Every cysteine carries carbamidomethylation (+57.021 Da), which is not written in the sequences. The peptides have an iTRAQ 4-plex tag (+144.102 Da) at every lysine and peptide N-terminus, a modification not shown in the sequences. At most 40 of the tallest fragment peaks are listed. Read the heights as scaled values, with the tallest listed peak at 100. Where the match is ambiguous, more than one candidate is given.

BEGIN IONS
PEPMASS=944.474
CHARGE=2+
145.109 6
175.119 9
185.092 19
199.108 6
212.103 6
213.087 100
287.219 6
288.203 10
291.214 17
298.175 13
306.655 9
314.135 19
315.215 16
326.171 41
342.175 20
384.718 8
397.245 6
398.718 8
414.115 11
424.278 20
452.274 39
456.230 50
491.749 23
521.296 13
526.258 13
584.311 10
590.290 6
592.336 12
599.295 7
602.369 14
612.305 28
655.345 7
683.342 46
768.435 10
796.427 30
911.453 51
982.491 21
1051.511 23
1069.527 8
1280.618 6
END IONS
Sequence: GIHCAIDASQTPDIVF
Confidence: 99%
Not ruled out: none found
Modified residues: only the fixed ones
Elemental formula: C80[13C]3H130N21[15N]O26S
Calculated mass: 1886.9318 Da
Share of listed intensity explained: 73%
Backbone bonds with an ion: 9 of 15
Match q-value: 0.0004
Protein: Adenylate kinase 2, mitochondrial (Ak2, Q9WTP6)
Residues: 205-220
Peptide ends: one end was not made by the enzyme
Peak identities: 145.109 cleaved tag | 185.092 PD-CO internal | 199.108 TP internal | 213.087 PD internal | 287.219 a2 | 314.135 TPD internal | 315.215 b2 | 326.171 PDI internal | 424.278 a3 | 452.274 b3 | 491.749 b8++ | 526.258 b9-H2O++ | 584.311 a4 | 590.290 b10-H2O++ | 599.295 b10++ | 612.305 b4 | 655.345 a5 | 683.342 b5 | 768.435 a6 | 796.427 b6 | 911.453 b7 | 982.491 b8 | 1051.511 b9-H2O | 1069.527 b9 | 1280.618 b11-H2O

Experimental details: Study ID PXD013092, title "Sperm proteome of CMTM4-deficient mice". The sample comes from Mus musculus. Sample details: material: sperm; itraq mix: Cmtm4 knockout and wild type. Enzymatic digestion was performed using trypsin. Instrument: Q Exactive.